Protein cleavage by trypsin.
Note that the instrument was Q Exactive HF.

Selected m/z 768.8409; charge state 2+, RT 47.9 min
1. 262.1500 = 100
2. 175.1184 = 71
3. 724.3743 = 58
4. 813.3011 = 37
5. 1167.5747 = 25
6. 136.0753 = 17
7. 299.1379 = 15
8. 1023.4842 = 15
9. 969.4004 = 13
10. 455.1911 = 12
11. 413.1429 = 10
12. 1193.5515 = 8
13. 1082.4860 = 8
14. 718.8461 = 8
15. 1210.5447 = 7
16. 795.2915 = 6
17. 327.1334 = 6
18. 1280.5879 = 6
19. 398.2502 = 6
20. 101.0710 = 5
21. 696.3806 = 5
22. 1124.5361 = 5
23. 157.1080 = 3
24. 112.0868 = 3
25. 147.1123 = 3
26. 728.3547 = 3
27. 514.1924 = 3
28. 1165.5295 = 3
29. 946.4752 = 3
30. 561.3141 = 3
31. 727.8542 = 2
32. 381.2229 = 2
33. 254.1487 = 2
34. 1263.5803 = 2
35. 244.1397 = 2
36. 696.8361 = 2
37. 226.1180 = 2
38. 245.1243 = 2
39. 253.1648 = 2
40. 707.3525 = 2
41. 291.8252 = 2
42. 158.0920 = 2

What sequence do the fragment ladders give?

The neutral mass of the precursor (m/z 768.8409, 2+) is 1535.667 Da.

y series, reading in from the C-terminus, initial value water plus a proton (19.018):
y1 175.1184: +156.1006 = R
y2 262.1500: +87.0316 = S
y3 413.1429: +150.9929 = C(+47.98)
y4 514.1924: +101.0495 = T
y 813.3011: +299.1087 = residues left unassigned
y 969.4004: +156.0993 = R
y 1082.4860: +113.0856 = L/I
y 1210.5447: +128.0587 = Q
Difference between MH+ and the last y ion: 326.13 = possibly Y + Y

The b series is read from the N-terminus and starts from a proton (1.007):
b2 327.1334: +326.1261 = possibly Y + Y
b3 455.1911: +128.0577 = Q
b5 724.3743: +269.1832 = tentatively L/I + R, order unknown
b 1023.4842: +299.1099 = residues left unassigned
b 1124.5361: +101.0519 = T
Last b ion to whole peptide (MH+, less water): 394.13 = residues left unassigned

From these steps alone: [326.1261 Da]QLR[299.1099 Da]TC(triox)SR. Any L could be I.

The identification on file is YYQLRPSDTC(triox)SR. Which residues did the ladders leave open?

326.1261: YY, 326.127 by calculation
299.1099: PSD, 299.112 by calculation
Total: 1535.667 Da calculated, 1535.667 Da from the precursor.

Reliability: fairly high, 90%
Peaks accounted for: 101.07 (immonium Q), 112.09 (immonium R-17), 136.08 (immonium Y), 157.11 (y1-18), 158.09 (y1-17), 175.12 (y1), 244.14 (y2-18), 245.12 (y2-17), 262.15 (y2), 299.14 (a2), 327.13 (b2), 398.25 (internal QLR), 413.14 (y3), 455.19 (b3), 514.19 (y4), 561.31 (internal YQLR), 696.38 (a5), 707.35 (b5-17), 724.37 (b5), 795.29 (y7-18), 813.30 (y7), 969.40 (y8), 1023.48 (b8), 1082.49 (y9), 1124.54 (b9), 1210.54 (y10)